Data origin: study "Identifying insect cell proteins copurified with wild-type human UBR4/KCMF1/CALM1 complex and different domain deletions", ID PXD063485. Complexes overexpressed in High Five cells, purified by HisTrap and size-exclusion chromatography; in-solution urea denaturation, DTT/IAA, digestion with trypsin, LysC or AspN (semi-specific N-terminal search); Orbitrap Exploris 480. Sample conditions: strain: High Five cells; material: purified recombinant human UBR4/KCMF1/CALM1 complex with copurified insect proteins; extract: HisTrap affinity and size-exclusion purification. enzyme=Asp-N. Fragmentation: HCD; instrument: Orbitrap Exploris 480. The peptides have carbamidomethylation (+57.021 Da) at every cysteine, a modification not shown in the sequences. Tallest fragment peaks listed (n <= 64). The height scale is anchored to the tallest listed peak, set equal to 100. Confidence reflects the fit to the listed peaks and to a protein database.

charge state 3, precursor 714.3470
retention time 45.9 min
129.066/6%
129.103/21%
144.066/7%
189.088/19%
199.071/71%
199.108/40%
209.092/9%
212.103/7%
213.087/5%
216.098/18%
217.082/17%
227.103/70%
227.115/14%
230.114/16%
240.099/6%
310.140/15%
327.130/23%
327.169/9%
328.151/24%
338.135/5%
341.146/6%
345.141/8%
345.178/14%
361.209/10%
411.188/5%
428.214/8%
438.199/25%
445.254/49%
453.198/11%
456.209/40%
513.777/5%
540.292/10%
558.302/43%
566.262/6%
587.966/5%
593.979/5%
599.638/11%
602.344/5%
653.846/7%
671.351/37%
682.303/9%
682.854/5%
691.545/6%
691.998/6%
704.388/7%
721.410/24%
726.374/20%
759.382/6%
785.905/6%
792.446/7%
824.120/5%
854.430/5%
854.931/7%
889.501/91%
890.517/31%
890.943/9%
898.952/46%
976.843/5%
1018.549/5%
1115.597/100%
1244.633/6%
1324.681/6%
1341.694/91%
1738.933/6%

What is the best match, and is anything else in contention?
- DTQPETQPEPEPAPRLQHA: 99%

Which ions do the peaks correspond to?
189.088  a2
199.071  b2-H2O
199.108  internal PE-CO
209.092  internal PE-H2O
212.103  internal TQ-H2O
217.082  b2
227.103  internal PE
227.115  y2
230.114  internal TQ
310.140  internal PET-H2O
327.130  b3-H2O
327.169  internal TQP
328.151  internal PET
345.141  b3
361.209  y6 2+
445.254  y8 2+
453.198  internal PEPE
456.209  internal TQPE
558.302  y10 2+
599.638  y16 3+
671.351  y12 2+
682.303  internal PETQPE
704.388  y6-NH3
721.410  y6
726.374  y13-H2O 2+
785.905  y14 2+
792.446  y7
889.501  y8
898.952  y16 2+
1018.549  y9
1115.597  y10
1244.633  y11
1341.694  y12